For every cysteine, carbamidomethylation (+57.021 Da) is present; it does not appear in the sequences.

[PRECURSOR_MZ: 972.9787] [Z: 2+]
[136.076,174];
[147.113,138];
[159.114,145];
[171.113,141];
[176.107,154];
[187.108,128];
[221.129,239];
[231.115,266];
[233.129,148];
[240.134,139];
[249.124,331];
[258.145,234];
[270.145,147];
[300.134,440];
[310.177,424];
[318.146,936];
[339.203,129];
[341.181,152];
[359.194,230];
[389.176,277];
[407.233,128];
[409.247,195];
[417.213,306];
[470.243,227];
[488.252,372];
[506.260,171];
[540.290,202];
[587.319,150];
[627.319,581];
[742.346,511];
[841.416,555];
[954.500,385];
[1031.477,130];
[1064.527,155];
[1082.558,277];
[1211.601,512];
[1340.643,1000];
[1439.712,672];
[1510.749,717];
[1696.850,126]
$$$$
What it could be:
1. FTSVAVEEQIVDSMVYK (confidence 99%)
Elemental formula: C87H137N19O29S; Cleavages seen: 14 of 16; Organism: Sordaria macrospora; Precursor neutral mass: 1943.943 Da
Ion assignments:
ion	m/z
immonium Y	136.08
y1	147.11
internal SV-CO	159.11
internal VA	171.11
internal SV	187.11
a2	221.13
b2-H2O	231.12
internal SVA-H2O	240.13
b2	249.12
internal SVA	258.15
y2	310.18
b3-H2O	318.15
internal TSVA	359.19
y3	409.25
b4-H2O	417.21
b5-H2O	488.25
b5	506.26
y4	540.29
b6-H2O	587.32
y5	627.32
y6	742.35
y7	841.42
y8	954.50
y9	1082.56
y10	1211.60
y11	1340.64
y12	1439.71
y13	1510.75
y15	1696.85

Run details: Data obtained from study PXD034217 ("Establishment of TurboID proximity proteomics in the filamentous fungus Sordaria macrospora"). Sample from Sordaria macrospora. Mycelium ground in liquid nitrogen, lysed, SDS-denatured; biotinylated proteins enriched on Strep-Tactin Sepharose, short SDS-PAGE, in-gel trypsin digest, C18 StageTips; nanoLC C18 50 cm, Q Exactive HF, HCD, label-free quantification (MaxQuant). The sample: material: mycelium; medium: Sordaria Westergaard's medium with 50 nM biotin and 40 mg/L arginine; time: 4 days growth; treatment: biotin boost 10 µM, 30 min; extract: biotin affinity purification (Strep-Tactin). Proteolytic enzyme: trypsin. Mass spectrometer: Q Exactive HF. Note that fragments of known charge are reported as if singly charged.